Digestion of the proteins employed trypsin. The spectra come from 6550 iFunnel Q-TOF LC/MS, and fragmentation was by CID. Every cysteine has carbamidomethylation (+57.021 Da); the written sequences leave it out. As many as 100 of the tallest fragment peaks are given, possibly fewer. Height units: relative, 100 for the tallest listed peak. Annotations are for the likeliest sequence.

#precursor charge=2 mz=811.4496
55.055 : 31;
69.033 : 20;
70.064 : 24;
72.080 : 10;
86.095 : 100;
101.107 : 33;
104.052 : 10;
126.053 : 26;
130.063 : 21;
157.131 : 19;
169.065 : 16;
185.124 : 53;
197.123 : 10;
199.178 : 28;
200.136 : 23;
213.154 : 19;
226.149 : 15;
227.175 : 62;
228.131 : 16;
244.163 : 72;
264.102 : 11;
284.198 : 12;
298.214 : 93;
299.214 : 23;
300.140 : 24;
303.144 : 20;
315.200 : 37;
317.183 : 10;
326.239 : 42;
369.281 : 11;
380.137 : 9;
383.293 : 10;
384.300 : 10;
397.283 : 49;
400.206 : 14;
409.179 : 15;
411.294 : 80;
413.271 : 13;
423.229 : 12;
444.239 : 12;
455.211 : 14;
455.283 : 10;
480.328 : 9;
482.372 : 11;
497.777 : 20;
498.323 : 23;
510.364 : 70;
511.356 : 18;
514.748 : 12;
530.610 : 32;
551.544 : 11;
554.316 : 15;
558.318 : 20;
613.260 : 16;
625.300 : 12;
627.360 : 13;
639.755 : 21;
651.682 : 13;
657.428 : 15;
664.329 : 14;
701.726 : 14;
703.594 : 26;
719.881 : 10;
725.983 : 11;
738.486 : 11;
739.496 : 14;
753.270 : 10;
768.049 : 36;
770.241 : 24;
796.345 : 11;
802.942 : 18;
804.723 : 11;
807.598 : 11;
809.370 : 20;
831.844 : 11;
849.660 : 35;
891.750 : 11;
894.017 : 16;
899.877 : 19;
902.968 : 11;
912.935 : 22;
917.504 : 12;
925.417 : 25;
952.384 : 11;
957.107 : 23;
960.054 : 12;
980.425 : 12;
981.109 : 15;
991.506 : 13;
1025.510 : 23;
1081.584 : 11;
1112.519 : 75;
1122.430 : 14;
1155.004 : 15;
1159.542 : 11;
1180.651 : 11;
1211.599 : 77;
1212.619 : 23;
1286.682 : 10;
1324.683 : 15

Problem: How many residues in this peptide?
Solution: 15 residues long.

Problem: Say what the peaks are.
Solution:
| m/z | ion |
|---|---|
| 86.095 | imm L/I |
| 298.214 | b3 |
| 411.294 | b4 |
| 1211.599 | y11 |
| 1112.519 | y10 |
| 244.163 | y2 |
| 510.364 | b5 |
| 315.200 | y3 |
| 101.107 | imm K |
| 70.064 | imm P |
| 1025.510 | y9 |
| 157.131 | a2 |
| 802.942 | parent-NH3 2+ |
| 1324.683 | y12 |
| 664.329 | y6 |
| 444.239 | y4 |
| 482.372 | a5 |
| 72.080 | imm V |

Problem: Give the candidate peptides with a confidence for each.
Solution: AILLVSDVFGYEAPK - 0.99

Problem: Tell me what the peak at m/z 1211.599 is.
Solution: Ion: y11. m/z: 1211.599. Corresponds to the last 11 residues (VSDVFGYEAPK), charge 1+.

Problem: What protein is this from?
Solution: Dienelactone hydrolase domain-containing protein (L484_010041, W9RU07, Morus notabilis), residues 42 to 56.

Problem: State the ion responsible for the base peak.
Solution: The ion at m/z 86.095 is imm L/I, corresponding to the immonium ion of leucine or isoleucine.

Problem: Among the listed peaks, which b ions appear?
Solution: b3, b4 and b5.